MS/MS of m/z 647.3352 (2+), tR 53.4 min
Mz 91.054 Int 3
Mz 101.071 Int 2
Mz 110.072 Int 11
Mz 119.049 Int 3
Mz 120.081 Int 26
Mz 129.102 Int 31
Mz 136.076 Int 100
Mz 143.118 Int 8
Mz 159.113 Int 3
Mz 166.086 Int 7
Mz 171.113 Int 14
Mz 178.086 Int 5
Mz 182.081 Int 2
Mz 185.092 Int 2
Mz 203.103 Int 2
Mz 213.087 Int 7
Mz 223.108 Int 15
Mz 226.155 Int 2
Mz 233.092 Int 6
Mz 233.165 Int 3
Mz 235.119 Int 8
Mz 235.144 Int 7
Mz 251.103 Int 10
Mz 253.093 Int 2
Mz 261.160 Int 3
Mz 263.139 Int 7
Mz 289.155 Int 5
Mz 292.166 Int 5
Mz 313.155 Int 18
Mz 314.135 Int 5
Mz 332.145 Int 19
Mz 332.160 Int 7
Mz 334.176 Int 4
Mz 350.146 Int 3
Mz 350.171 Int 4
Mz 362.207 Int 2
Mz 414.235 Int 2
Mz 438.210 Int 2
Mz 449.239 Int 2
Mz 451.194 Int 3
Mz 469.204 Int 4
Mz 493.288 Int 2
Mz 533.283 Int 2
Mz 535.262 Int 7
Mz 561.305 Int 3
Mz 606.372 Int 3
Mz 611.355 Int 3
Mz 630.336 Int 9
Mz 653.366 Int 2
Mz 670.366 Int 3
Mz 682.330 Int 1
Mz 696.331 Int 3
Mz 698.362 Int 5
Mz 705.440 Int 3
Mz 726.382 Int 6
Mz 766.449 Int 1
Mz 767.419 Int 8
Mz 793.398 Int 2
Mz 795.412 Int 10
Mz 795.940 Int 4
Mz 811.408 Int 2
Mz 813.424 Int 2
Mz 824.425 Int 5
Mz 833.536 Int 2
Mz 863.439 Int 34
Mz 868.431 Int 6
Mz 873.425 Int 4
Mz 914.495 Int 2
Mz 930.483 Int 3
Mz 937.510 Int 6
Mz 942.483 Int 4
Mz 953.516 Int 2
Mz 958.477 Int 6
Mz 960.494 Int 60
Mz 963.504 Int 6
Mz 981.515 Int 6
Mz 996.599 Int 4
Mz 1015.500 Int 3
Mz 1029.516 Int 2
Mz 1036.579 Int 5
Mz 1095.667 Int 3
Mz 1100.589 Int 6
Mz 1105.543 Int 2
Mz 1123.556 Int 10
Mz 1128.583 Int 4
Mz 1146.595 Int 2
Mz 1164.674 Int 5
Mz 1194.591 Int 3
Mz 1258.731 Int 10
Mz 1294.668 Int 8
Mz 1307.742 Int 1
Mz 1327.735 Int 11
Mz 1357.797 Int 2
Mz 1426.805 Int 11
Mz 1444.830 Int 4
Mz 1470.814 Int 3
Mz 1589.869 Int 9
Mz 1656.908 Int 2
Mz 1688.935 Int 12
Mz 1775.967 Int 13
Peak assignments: 166.086 [y1], 313.155 [y2], 611.355 [y5], 726.382 [y6], 863.439 [y7], 960.494 [y8], 1123.556 [y9], 1194.591 [y10], 171.113 [b2], 334.176 [b3], 868.431 [b8], 981.515 [b9], 1128.583 [b10], 942.483 [y8-18], 1105.543 [y9-18], 963.504 [b9-18], 143.118 [a2], 953.516 [a9], 1100.589 [a10], 233.165 [internal IF-28], 235.119 [internal PH], 253.093 [internal HD], 261.160 [internal IF], 332.160 [internal AYP], 350.146 [internal PHD], 414.235 [internal DGKI], 438.210 [internal HDGK], 535.262 [internal PHDGK], 110.072 [H immonium], 120.081 [F immonium], 136.076 [Y immonium]
Assignment: VAYPHDGKIFF (0.98)
Calculated mass: 1292.6554 Da
Precursor mass error: +0.4 ppm
Explained intensity: 51%
Protein: PR domain zinc finger protein 4 (PRDM4, Q9UKN5)
Position in protein: 502-512
Protein's organism: Homo sapiens
Observed mass: 1292.656 Da
Further peaks fit a co-eluting peptide: YSVYVYKVLKQVHPDT/3 at m/z 647.02, with 251.103 [b2], 332.145 [y3], 350.171 [b3], 469.204 [y4], 696.331 [y6], 824.425 [y7], 937.510 [y8], 1036.579 [y9], 1164.674 [y10], 1327.735 [y11], 1426.805 [y12], 1589.869 [y13], 1688.935 [y14], 1775.967 [y15]

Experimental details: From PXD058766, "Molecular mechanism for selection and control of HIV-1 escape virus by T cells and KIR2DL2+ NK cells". The study covers Homo sapiens and Human immunodeficiency virus 1. HLA class I-peptide complexes immunoprecipitated with W6/32 from infected cells, acid-eluted, RP-HPLC pre-fractionated into odd/even pools; nanoLC C18 60 min gradient, Q Exactive HF-X DDA, HCD. Conditions of this sample: strain: CD4.221-C*12:02; material: B lymphoblastoid cells; treatment: HIV-1 NL4-3 PolV472A infection; genotype: virus Pol V472A mutant; time: 3 days post infection; extract: HLA class I peptides (W6/32 immunoprecipitation); fraction: even fraction pool. The peptides were not produced by a protease digestion step.